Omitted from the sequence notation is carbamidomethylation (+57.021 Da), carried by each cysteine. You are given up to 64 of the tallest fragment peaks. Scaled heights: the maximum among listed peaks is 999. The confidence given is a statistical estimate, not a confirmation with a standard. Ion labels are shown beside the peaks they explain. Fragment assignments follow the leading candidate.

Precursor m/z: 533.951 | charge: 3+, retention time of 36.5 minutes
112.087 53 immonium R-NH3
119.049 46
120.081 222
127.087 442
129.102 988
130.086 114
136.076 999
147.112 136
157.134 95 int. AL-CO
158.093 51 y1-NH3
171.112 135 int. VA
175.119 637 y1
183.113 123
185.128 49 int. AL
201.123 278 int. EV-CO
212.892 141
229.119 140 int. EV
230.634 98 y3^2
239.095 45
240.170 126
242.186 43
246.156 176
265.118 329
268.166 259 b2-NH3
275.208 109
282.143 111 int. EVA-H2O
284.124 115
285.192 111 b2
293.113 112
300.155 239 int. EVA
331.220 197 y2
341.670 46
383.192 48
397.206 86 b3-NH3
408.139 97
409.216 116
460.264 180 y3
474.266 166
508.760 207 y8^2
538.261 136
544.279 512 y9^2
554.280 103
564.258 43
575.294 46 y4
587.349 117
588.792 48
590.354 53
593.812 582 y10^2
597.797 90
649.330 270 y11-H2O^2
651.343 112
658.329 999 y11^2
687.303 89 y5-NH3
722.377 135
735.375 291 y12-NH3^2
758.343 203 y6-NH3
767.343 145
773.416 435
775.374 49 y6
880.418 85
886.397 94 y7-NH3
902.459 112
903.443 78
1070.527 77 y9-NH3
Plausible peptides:
1. LK[Carbamyl]EVALQAEDERR - 50%
2. [Carbamyl]-LKEVALQAEDERR - 35%
3. another sequence or form - 15%
Protein's organism: Dreissena polymorpha
Neutral mass: 1598.831 Da

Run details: Sample organism: Dreissena polymorpha. Protease for the digest: trypsin. Instrument | Q Exactive HF.